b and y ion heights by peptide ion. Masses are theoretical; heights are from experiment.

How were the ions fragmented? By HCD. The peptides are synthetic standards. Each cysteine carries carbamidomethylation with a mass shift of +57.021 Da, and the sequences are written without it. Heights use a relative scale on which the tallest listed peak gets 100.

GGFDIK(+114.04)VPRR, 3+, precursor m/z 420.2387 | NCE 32
115.050	10	b2
175.119	23	y1
214.640	2	y3^2+
262.119	2	b3
264.174	4	y4^2+
385.243	20	y5^2+
428.273	10	y3
441.785	61	y6^2+
464.748	2	b8^2+
499.299	100	y7^2+
527.341	4	y4
572.833	22	y8^2+
601.344	3	y9^2+
769.479	2	y5

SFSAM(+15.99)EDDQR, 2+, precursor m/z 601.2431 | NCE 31
175.119	10	y1
235.108	62	b2
303.178	96	y2
322.140	21	b3
393.177	4	b4
405.158	30	y6^2+
418.204	18	y3
440.677	10	y7^2+
484.193	9	y8^2+
533.231	28	y4
540.212	2	b5
557.727	4	y9^2+
662.274	64	y5
809.309	61	y6
880.346	40	y7
967.379	100	y8

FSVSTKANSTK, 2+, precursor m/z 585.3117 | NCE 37
147.113	36	y1
235.108	45	b2
324.687	7	y6^2+
334.176	6	b3
335.193	9	y3
418.727	30	y8^2+
449.235	20	y4
468.261	16	y9^2+
511.777	21	y10^2+
520.273	43	y5
648.367	24	y6
749.415	33	y7
836.447	100	y8
935.516	34	y9
1022.548	18	y10

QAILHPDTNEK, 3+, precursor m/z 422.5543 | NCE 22
147.113	7	y1
200.103	3	b2
313.187	1	b3
352.167	80	y6^2+
420.696	58	y7^2+
426.271	1	b4
477.238	100	y8^2+
491.246	8	y4
533.780	71	y9^2+
560.275	3	b10^2+
563.330	4	b5
569.299	23	y10^2+
606.273	5	y5
703.326	70	y6
840.385	3	y7

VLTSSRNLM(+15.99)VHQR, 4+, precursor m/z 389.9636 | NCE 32
175.119	30	y1
213.160	14	b2
220.622	29	y3^2+
270.156	6	y4^2+
303.178	33	y2
343.674	3	y5^2+
400.216	1	y6^2+
415.216	10	y10^3+
440.236	77	y3
448.898	26	y11^3+
535.288	3	y8^2+
539.305	54	y4
578.804	23	y9^2+
622.320	100	y10^2+
672.844	71	y11^2+
686.340	6	y5

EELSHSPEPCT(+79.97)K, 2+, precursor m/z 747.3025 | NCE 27
147.113	14	y1
259.092	22	b2
328.127	6	y2
372.177	12	b3
459.209	8	b4
518.202	23	y8^2+
561.718	18	y9^2+
585.210	100	y4
596.267	33	b5
618.260	37	y10^2+
682.781	9	y11^2+
683.299	63	b6
811.306	68	y6
898.338	59	y7
909.395	94	b8
1006.448	9	b9
1035.396	19	y8
1122.429	16	y9
1166.478	24	b10

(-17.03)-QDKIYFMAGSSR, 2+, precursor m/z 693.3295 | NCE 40
175.119	25	y1
227.066	2	b2
262.151	6	y2
349.183	4	y3
355.161	17	b3
406.204	17	y4
468.245	53	b4
477.242	30	y5
608.282	47	y6
631.309	4	b5
755.350	70	y7
918.414	100	y8
1031.498	19	y9

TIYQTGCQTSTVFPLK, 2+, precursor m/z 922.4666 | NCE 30
147.113	18	y1
215.139	50	b2
260.197	10	y2
357.250	100	y3
378.202	11	b3
504.318	55	y4
506.261	4	b4
603.386	7	y5
607.309	3	b5
704.434	8	y6
791.466	16	y7
815.401	3	y14^2+
892.514	19	y8
1020.572	9	y9
1180.603	10	y10
1237.625	36	y11
1338.672	44	y12
1466.731	6	y13
1629.794	3	y14

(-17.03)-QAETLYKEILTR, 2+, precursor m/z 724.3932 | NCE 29
175.119	15	y1
183.076	4	b2
276.167	12	y2
312.119	15	b3
380.240	4	y6^2+
389.251	21	y3
413.167	70	b4
461.771	15	y7^2+
502.335	30	y4
518.313	16	y8^2+
526.251	28	b5
568.837	42	y9^2+
631.377	59	y5
633.359	8	y10^2+
689.314	8	b6
759.472	86	y6
922.536	100	y7
946.452	11	b8
1035.620	22	y8
1059.536	7	b9
1136.667	7	y9
1172.620	2	b10
1273.667	1	b11

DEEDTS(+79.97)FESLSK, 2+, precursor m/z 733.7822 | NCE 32
147.113	37	y1
234.145	54	y2
245.077	100	b2
374.119	17	b3
434.261	45	y4
563.304	26	y5
877.370	15	y7
978.418	22	y8
1093.445	13	y9

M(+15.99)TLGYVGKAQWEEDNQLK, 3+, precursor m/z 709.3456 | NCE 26
147.113	8	y1
249.090	46	b2
260.197	4	y2
362.174	22	b3
419.196	2	b4
502.298	6	y4
617.325	8	y5
694.844	2	y11^2+
723.355	32	y12^2+
746.368	12	y6
772.889	28	y13^2+
854.420	22	y14^2+
875.411	14	y7
882.931	100	y15^2+
939.473	50	y16^2+
989.997	8	y17^2+
1061.490	14	y8
1189.548	2	y9
1260.585	8	y10

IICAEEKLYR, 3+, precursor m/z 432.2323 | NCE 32
175.119	19	y1
227.175	8	b2
290.184	2	y4^2+
338.182	21	y2
354.706	4	y5^2+
387.206	2	b3
419.227	5	y6^2+
451.266	35	y3
454.745	23	y7^2+
534.761	100	y8^2+
579.361	35	y4
591.303	22	y9^2+
708.404	42	y5
837.446	56	y6
908.484	60	y7
1068.514	18	y8